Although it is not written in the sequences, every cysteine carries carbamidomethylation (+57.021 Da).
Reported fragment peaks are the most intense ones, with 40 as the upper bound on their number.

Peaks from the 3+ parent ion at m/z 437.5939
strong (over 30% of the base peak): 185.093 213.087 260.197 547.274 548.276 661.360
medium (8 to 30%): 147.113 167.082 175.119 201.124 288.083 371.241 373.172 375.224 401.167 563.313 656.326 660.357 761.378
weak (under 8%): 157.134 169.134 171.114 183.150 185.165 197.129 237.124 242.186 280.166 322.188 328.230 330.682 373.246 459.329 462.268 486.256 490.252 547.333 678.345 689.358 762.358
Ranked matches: no confident match
Observed mass: 1309.760 Da

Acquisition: The sample comes from Chlamydomonas reinhardtii. Protease: trypsin. The peptides were measured on Orbitrap Exploris 480.